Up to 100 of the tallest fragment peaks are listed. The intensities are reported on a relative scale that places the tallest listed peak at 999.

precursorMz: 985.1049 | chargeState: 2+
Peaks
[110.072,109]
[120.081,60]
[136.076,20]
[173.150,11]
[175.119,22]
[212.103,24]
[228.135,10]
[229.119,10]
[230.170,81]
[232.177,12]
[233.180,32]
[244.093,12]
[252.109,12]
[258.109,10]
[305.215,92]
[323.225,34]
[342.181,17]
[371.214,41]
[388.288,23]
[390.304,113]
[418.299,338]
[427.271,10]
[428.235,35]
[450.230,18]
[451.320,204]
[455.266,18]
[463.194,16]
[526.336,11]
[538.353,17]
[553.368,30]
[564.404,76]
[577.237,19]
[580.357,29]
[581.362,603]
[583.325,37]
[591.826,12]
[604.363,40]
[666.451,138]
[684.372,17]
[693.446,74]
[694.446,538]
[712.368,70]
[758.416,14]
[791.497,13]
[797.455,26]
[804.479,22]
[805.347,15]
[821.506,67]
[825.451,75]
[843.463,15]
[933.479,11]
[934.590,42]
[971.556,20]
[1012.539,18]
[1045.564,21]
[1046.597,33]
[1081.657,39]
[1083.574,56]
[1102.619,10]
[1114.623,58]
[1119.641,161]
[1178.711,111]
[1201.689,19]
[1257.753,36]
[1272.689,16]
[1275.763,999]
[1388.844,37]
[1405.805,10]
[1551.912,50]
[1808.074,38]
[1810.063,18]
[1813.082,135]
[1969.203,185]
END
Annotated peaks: y1+ +K(+304.21) = 451.32, y2+ +L = 564.40, y3+ +E = 693.45, y4+ +Q = 821.51, y5+ +L = 934.59, y6+ +F = 1081.66, y7+ +P = 1178.71, y8+ +P = 1275.76, y9+ +I = 1388.84, y10+ +Y = 1551.91, b1+ +(+304.21)-I = 418.30, b2+ +Y = 581.36, b3+ +I = 694.45, b4+ +P = 791.50, b9+ = 1405.81, y4-NH3+ = 804.48, y8-H2O+ = 1257.75, a1+ = 390.30, a2+ = 553.37, a3+ = 666.45, prec+ = 1969.20, internal QE = 258.11, internal PPF = 342.18, internal IPPF = 455.27, internal PPFLQ = 583.33, internal PPFLQE = 712.37, F immonium = 120.08, Y immonium = 136.08, intact tag = 305.22
Shortlist: {"(+304.21)-IYIPPFLQELK(+304.21)": 0.99}
Chemical formula: C84[13C]14H155N15[15N]4O22
Theoretical neutral mass: 1968.1945 Da
Precursor error: +0.4 ppm
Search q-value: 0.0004
Source protein: Muscular LMNA-interacting protein isoform X1 (MLIP, A0A9F3QTV9)
Location: 818-828
Residues the ladder does not order: none

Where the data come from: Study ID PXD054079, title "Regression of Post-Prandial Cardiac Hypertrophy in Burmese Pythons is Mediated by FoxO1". Origin (species): Python bivittatus. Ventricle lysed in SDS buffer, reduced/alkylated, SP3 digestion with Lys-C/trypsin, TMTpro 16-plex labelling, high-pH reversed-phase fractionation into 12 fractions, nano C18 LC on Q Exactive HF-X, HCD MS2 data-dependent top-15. Experimental condition: material: heart ventricle tissue; mixed: pooled feeding timepoints (TMT multiplex). The protein sample was treated with trypsin for digestion. Instrument of acquisition: Q Exactive HF-X. Where isotope peaks gave a fragment's charge, it was converted to its singly charged m/z.